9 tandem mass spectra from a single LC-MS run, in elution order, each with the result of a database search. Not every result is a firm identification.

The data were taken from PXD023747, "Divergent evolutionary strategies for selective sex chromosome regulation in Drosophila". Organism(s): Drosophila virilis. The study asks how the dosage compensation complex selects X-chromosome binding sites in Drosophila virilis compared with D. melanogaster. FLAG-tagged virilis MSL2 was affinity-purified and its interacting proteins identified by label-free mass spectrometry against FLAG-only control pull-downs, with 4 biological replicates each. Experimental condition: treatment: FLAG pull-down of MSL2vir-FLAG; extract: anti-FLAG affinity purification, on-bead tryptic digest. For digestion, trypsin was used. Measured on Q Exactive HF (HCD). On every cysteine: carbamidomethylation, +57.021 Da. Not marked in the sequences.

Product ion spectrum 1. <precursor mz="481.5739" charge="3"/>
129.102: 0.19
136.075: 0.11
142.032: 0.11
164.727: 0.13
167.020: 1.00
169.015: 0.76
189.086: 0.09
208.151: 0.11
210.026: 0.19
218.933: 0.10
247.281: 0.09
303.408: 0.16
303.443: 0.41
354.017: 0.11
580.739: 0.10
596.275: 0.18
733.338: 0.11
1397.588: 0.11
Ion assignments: no ion series assigned
Proposed sequence: none found

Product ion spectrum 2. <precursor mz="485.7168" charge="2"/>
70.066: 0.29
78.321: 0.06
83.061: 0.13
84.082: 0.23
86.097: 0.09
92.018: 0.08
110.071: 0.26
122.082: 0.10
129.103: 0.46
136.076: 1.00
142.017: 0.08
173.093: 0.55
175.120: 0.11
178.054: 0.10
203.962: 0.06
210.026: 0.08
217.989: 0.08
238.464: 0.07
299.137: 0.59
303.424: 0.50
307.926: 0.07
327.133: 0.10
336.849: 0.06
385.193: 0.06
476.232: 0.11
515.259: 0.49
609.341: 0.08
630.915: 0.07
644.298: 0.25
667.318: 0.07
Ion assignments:
175.12 y1 +R
515.26 y4 +PNE
644.30 y5 +E
327.13 b2 +YY
299.14 a2
70.07 imm P
136.08 imm Y
Proposed sequence: YYEPNER (uncertain)

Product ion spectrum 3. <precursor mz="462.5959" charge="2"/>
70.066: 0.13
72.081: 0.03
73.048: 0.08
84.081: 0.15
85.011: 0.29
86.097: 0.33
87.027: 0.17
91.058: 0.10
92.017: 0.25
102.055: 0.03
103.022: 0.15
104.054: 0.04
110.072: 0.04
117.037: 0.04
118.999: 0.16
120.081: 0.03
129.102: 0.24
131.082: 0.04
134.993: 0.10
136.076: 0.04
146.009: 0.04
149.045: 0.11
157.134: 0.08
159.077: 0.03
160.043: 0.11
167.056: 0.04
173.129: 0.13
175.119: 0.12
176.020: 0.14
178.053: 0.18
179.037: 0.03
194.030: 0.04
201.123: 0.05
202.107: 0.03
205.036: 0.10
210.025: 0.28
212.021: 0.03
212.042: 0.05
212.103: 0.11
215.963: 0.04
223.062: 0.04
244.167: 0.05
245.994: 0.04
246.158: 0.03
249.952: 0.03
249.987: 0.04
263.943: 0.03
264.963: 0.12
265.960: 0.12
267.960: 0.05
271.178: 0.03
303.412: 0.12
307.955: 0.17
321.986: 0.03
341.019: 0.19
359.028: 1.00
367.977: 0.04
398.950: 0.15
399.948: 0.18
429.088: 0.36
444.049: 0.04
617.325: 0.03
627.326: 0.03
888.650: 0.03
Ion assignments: no ion series assigned
Proposed sequence: not identified

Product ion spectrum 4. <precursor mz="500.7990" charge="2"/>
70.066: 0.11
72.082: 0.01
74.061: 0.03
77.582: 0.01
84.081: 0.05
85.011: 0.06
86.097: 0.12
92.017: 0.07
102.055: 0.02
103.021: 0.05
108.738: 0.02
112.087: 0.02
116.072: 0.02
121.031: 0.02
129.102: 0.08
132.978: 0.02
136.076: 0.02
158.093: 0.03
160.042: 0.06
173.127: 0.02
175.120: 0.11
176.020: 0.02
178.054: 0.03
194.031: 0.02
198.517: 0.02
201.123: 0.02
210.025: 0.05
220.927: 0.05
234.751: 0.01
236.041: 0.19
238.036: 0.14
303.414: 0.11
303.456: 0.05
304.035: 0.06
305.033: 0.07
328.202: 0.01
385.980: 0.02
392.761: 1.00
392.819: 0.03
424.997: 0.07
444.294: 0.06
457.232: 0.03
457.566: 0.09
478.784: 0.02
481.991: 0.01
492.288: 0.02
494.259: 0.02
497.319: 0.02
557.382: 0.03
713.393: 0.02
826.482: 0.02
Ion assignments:
175.12 y1 +R
444.29 y4 +VGI
557.38 y5 +L
392.76 y7++ +AR
713.39 b7
826.48 b8 +I
158.09 y1-NH3
328.20 y3-NH3
74.06 a1
492.29 p-NH3++
72.08 imm V
86.10 imm L/I
112.09 imm R-NH3
Proposed sequence: TDARLVGIR (favoured)

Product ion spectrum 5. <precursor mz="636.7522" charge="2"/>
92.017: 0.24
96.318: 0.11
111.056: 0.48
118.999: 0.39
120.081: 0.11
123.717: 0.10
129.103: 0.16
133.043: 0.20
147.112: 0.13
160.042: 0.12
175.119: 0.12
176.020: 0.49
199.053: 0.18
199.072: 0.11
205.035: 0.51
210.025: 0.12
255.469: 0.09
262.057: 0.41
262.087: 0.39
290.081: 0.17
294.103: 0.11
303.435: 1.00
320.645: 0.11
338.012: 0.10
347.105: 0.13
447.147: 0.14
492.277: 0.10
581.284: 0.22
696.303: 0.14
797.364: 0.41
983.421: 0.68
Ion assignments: no ion series assigned
Proposed sequence: no peptide assigned

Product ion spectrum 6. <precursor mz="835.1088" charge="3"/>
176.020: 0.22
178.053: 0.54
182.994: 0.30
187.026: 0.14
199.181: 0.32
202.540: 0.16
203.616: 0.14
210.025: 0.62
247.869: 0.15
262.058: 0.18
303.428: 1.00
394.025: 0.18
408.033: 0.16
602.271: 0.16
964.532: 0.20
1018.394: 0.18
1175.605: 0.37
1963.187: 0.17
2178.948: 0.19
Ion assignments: no ion series assigned
Proposed sequence: unidentified

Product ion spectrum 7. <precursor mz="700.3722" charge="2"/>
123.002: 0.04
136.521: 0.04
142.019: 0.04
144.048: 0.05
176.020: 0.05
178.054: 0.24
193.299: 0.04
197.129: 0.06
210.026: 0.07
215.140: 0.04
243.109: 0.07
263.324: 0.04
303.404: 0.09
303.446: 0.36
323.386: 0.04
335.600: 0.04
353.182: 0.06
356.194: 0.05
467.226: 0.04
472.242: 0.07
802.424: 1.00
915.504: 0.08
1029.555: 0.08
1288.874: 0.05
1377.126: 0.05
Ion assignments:
353.18 y6++
802.42 y7 +P
915.50 y8 +I
1029.56 y9 +N
467.23 b4-H2O
215.14 a2
243.11 int(QN)
356.19 int(LQN)
Proposed sequence: ELQNIPQASLMR (probable)
Error: +0.7 ppm
Intensity explained: 51%
Order taken from the database: E1-Q3, Q7-R12

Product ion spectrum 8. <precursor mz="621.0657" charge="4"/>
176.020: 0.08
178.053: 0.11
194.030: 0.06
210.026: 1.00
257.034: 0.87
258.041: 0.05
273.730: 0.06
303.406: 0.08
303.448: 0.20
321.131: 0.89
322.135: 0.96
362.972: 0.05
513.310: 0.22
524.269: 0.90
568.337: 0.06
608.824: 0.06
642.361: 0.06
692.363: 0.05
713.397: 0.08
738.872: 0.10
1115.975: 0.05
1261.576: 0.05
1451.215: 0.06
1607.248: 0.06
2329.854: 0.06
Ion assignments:
513.31 y5
642.36 y6 +E
713.40 y7 +A
608.82 b10++
738.87 b12++ +ME
Proposed sequence: SKPKLQLEYEMEYEAEAVPAR (probable)
Error: +3.2 ppm
Intensity explained: 8%
Order taken from the database: S1-E10, M11-E12, Y13-E14, A17-R21

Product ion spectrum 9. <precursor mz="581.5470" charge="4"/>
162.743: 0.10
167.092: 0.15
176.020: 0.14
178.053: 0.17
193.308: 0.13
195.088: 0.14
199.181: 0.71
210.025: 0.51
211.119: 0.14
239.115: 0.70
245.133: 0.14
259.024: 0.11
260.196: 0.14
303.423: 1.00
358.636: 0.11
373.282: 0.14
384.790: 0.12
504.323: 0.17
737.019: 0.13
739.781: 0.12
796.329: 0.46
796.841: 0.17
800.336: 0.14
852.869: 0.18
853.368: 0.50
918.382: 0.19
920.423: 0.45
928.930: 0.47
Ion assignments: no ion series assigned
Proposed sequence: unassigned